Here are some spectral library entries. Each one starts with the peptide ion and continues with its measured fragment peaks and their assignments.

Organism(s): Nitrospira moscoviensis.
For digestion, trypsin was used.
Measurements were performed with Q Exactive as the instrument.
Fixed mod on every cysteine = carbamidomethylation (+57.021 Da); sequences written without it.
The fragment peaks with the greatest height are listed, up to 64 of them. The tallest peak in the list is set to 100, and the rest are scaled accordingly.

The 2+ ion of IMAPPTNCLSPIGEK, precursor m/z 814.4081
1383.704 ... 4 / 1312.645 ... 11 <y12> / 1215.595 ... 24 <y11> / 1166.545 ... 4 / 1118.547 ... 9 <y10>
980.467 ... 7 <b9-H2O> / 952.500 ... 5 / 903.449 ... 6 <y8> / 852.313 ... 3 / 770.347 ... 11
752.331 ... 6 / 743.425 ... 4 <y7> / 683.308 ... 3 / 656.828 ... 100 <y12++> / 655.312 ... 3
648.323 ... 5 <y12-NH3++> / 647.830 ... 3 <y12-H2O++> / 630.343 ... 12 <y6> / 608.304 ... 15 <y11++> / 599.300 ... 3 <y11-H2O++>
543.309 ... 25 <y5> / 527.178 ... 3 / 523.992 ... 3 / 470.475 ... 3 / 410.202 ... 3 <internal PPTN>
397.207 ... 4 <internal PIGE> / 376.671 ... 5 / 333.175 ... 22 <y3> / 316.171 ... 4 <b3> / 268.164 ... 3 <internal PIG>
258.144 ... 3 <y2-H2O> / 245.130 ... 29 <b2> / 217.136 ... 42 <a2> / 211.144 ... 3 <internal PI> / 209.037 ... 3
195.113 ... 3 <internal PP> / 187.070 ... 3 <internal GE> / 183.148 ... 5 <internal PI-CO> / 175.117 ... 5 / 169.356 ... 3
169.133 ... 20 / 169.096 ... 9 <internal AP> / 147.634 ... 3 / 147.112 ... 18 <y1> / 141.101 ... 12 <internal AP-CO>
130.085 ... 9 <y1-NH3> / 129.102 ... 12 <y1-H2O> / 120.080 ... 3 / 117.584 ... 3
Match confidence: 0.99